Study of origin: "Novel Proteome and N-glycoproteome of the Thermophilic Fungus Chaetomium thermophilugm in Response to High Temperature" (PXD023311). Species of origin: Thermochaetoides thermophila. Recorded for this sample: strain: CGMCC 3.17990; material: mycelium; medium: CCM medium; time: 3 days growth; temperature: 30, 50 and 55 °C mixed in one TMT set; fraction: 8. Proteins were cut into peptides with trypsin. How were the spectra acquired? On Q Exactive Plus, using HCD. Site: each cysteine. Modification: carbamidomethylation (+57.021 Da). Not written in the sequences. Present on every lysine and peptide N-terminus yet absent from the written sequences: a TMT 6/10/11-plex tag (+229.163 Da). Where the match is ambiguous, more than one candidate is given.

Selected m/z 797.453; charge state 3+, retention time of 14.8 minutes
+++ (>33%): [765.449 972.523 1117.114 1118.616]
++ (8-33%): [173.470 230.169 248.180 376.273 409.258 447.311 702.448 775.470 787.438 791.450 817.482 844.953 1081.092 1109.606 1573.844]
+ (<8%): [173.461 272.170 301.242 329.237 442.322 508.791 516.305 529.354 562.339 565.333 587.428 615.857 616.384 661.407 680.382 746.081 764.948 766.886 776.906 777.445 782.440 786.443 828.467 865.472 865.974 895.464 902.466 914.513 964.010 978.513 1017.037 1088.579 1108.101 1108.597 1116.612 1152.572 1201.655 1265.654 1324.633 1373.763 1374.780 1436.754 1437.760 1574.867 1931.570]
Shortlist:
1. KDDAQITEVDRVDAK | 99%
Elemental formula: C94[13C]12H179N24[15N]3O34; Explained intensity: 34%; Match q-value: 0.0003; Source protein: Phosphatidylserine decarboxylase proenzyme 2 (PSD2, G0SDP0); Residues whose order the peaks leave open: A4-Q5, V9-D10
Peak identities:
230.169 whole tag
376.273 y(1)
409.258 y(5)++
447.311 y(2)
508.791 b(5)++
516.305 y(7)++
562.339 y(3)
565.333 b(6)++
587.428 b(1)
615.857 b(7)++
661.407 y(4)
680.382 b(8)++
702.448 b(2)
791.450 p-H2O+++
817.482 b(3)
844.953 y(13)++
865.472 b(11)++
865.974 b(11)++ isotope
902.466 y(14)++
964.010 b(13)-NH3++
972.523 b(13)++
1374.780 y(10)
1573.844 b(10)